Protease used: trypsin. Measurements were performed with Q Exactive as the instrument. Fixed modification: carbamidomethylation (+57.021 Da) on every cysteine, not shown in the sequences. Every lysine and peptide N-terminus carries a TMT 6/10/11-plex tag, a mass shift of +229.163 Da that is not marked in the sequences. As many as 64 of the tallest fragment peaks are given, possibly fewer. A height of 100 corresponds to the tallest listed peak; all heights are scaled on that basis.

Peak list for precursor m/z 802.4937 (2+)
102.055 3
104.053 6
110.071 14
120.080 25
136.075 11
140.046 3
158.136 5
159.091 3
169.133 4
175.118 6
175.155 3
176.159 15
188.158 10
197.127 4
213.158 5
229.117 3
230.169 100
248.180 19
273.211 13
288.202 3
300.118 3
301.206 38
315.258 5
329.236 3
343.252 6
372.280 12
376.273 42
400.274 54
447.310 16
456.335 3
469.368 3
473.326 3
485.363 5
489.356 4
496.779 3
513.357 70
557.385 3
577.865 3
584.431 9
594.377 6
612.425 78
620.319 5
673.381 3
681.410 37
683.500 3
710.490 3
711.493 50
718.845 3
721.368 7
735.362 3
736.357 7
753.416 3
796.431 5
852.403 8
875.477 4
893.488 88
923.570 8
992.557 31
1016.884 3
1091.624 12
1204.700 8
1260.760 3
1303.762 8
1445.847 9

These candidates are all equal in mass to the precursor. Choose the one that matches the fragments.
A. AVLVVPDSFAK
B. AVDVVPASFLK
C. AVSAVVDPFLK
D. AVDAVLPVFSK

AVLVVPDSFAK, choice A. b and y ions matched to peaks: 16 for A, 6 for B, 6 for C and 5 for D.

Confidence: confident, 99%
Annotated peaks:
whole tag	230.169
y6	893.488
b4	612.425
b3	513.357
b2	400.274
b5	711.493
y1	376.273
b1	301.206
y4	681.410
y7	992.557
imm F	120.080
y2	447.310
a1	273.211
a2	372.280
y8	1091.624
a4	584.431
y9	1204.700
b7	923.570
y3	594.377
int VL	213.158
a3	485.363
y5	796.431
int VP	197.127
y6-H2O	875.477
int VP-CO	169.133
a5	683.500
int PDS	300.118
y7^2	496.779